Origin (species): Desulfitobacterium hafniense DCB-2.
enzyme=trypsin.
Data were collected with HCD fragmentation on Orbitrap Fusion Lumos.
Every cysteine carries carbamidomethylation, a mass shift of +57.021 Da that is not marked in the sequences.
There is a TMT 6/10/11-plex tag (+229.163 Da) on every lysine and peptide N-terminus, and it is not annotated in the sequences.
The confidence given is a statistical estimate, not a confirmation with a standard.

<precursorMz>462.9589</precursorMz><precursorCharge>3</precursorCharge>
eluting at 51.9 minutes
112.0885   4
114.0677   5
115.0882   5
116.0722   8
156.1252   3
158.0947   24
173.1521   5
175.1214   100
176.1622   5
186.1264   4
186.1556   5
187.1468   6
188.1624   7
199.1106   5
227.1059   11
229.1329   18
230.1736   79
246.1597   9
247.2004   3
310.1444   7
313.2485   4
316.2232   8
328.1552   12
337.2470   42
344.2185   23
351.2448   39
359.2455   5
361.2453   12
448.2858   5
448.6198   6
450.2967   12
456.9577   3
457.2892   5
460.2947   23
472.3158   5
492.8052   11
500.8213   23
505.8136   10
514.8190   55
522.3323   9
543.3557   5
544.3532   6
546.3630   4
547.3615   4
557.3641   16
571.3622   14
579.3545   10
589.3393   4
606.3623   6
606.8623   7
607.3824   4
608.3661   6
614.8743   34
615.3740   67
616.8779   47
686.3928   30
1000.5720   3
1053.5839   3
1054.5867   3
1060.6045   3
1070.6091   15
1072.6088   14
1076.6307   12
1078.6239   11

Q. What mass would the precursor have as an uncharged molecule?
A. M = (m/z − 1.00728) × 3 = 1385.855 Da.

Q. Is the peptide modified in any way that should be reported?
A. No.

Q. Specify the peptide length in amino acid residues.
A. Its length is 8 residues.

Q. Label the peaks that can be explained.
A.
175.1214 y1
246.1597 y2
359.2455 y3
460.2947 y4
589.3393 y5
686.3928 y6
522.3323 y7++
344.2185 b1
351.2448 b2++
514.8190 b5++
571.3622 b6++
158.0947 y1-NH3
229.1329 y2-NH3
505.8136 b5-H2O++
316.2232 a1
456.9577 prec-H2O+++
457.2892 prec-NH3+++
310.1444 int. PET-H2O
328.1552 int. PET
112.0885 imm. R-NH3
230.1736 intact tag

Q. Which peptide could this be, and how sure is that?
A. NKPETIAR
Reliability: near certain, 99%

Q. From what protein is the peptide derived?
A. Transcriptional regulator, GntR family (Dhaf_4635, B8FXN5), residues 110 to 117.

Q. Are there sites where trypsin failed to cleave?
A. Count: 0.

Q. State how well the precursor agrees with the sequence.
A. The expected m/z is 462.9538, making the error +11.0 ppm.

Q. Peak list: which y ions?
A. y1, y2, y3, y4, y5, y6 and y7.